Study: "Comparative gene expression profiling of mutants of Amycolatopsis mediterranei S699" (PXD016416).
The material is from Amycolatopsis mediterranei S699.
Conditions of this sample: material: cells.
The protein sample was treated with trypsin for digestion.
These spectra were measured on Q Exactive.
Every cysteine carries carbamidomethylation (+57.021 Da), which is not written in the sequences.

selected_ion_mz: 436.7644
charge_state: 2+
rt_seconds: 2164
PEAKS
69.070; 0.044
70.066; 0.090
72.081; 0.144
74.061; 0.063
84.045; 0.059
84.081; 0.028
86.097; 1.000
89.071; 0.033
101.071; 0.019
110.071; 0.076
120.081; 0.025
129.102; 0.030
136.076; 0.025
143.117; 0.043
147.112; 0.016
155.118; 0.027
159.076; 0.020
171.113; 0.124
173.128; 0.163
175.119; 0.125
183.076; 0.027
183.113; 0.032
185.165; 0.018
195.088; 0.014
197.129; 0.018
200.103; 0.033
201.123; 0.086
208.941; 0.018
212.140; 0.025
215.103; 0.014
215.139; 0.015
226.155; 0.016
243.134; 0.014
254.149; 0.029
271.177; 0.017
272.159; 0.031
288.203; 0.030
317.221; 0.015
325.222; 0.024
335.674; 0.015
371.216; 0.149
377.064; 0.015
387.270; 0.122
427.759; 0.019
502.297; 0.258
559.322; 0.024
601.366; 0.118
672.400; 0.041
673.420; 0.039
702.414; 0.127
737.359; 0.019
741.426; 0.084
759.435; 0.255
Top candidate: IGTVDVLR
Confidence: near certain, 99%
Modified residues: none
Matched intensity: 78%
Bond coverage: 7 of 7
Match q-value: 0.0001
Source protein: 1-deoxy-D-xylulose-5-phosphate synthase (dxs, A0A9R0NV05)
Location: 485-492
Species: Amycolatopsis mediterranei
Assignments: 72.08 is imm V, 74.06 is imm T, 86.10 is imm L/I, 143.12 is a2, 159.08 is internal GT, 171.11 is b2, 173.13 is internal TV-CO, 175.12 is y1, 183.11 is internal TV-H2O, 201.12 is internal TV, 215.10 is internal VD, 254.15 is b3-H2O, 271.18 is y2-NH3, 272.16 is b3, 288.20 is y2, 371.22 is y7-H2O++, 387.27 is y3, 427.76 is p-H2O++, 502.30 is y4, 601.37 is y5, 702.41 is y6, 741.43 is y7-H2O, 759.44 is y7